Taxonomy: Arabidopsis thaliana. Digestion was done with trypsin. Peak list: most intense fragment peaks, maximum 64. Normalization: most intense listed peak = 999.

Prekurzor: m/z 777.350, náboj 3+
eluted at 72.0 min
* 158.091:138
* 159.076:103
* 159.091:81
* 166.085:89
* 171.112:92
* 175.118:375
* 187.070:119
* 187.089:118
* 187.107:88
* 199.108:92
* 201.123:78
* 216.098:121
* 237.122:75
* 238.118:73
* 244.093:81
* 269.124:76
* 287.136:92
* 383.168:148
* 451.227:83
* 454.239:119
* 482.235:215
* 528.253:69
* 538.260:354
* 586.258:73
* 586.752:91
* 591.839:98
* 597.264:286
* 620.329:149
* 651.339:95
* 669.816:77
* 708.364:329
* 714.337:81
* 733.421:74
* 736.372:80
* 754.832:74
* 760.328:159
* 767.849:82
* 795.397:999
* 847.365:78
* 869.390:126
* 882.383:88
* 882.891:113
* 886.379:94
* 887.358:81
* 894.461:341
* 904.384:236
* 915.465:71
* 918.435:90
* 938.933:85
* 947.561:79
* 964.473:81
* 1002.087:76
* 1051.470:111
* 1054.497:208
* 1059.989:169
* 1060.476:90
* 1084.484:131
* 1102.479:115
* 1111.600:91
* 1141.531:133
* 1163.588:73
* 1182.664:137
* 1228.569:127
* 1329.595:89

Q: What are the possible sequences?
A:
  PGGGNVDYSGPTSSC[+57.0215]VSGLSFER [99%]

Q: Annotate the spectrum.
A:
y1-NH3 158.091
internal GL 171.112
y1 175.118
internal VS 187.107
internal PT 199.108
internal LS 201.123
b4 269.124
y2-NH3 287.136
b5 383.168
y3 451.227
a6 454.239
b6 482.235
y4 538.260
b7 597.264
y5 651.339
y6 708.364
b8 760.328
y7 795.397
b9 847.365
b10-H2O 886.379
b10-NH3 887.358
y8 894.461
b10 904.384
y20-NH3++ 1051.470
y9 1054.497
y20++ 1059.989
b12-H2O 1084.484
b12 1102.479
y10 1141.531
y11 1228.569
y12 1329.595